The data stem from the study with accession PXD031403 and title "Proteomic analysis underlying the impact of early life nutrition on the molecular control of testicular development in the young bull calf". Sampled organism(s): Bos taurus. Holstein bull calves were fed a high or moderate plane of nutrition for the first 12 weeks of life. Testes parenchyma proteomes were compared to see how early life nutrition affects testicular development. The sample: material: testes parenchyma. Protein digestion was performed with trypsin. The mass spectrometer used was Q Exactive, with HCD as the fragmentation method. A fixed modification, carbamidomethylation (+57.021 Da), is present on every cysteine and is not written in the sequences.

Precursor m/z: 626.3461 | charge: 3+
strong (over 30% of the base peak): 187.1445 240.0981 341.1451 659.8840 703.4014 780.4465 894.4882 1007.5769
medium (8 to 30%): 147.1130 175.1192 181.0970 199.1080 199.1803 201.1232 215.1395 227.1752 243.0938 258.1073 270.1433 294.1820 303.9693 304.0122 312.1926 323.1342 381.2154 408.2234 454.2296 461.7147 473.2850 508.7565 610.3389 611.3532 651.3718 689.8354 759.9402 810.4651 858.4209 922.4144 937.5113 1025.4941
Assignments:
y1 175.1192
internal PT-H2O 181.0970
internal TL-CO 187.1445
internal PT 199.1080
internal II-CO 199.1803
internal LS 201.1232
internal TL 215.1395
internal II 227.1752
b2-H2O 240.0981
b2 258.1073
internal PTI-H2O 294.1820
internal PTI 312.1926
b3-H2O 341.1451
b4-H2O 454.2296
y4 473.2850
y5 610.3389
y11^2 611.3532
y12-NH3^2 651.3718
y12^2 659.8840
y13^2 703.4014
y14^2 759.9402
y7 780.4465
y15^2 810.4651
y8 894.4882
y9 1007.5769
Putative IDs:
1. EQTLSPTIINGLHNIAR (0.99)
PTMs: none; Error: -0.1 ppm; Bonds covered: 11 of 16; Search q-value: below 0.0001; Precursor neutral mass: 1876.016 Da